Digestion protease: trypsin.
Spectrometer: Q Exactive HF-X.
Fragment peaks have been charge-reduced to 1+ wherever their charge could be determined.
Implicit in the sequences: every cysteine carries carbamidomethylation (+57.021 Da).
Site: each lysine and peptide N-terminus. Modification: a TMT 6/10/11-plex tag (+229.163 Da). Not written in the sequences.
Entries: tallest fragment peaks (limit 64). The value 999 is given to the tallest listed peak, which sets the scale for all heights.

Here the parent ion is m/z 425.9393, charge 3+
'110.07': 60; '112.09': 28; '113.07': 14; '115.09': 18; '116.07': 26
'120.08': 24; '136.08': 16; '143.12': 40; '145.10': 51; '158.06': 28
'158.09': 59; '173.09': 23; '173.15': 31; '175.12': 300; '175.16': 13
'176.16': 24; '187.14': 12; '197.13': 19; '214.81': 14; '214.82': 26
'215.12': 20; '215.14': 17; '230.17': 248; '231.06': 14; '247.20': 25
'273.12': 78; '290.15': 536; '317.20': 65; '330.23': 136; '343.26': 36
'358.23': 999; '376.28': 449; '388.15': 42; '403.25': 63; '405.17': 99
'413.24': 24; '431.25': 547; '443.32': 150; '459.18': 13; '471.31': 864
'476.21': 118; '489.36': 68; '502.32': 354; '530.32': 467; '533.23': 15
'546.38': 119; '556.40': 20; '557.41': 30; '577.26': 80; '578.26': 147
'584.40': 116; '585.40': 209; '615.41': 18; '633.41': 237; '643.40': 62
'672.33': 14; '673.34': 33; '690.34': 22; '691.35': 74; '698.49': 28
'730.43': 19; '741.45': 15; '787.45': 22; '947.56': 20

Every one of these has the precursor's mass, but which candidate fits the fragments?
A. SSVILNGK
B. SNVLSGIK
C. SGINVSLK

The answer is B. Matches (b and y ions) = 2 for A, 10 for B and 4 for C.

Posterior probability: 0.99
Labelled peaks:
mz,ion
431.25,b2
530.32,b3
376.28,y1
502.32,a3
230.17,intact tag
633.41,y4
546.38,y3
489.36,y2
317.20,b1
403.25,a2
643.40,b4
413.24,b2-H2O
787.45,b6
730.43,b5
615.41,y4-H2O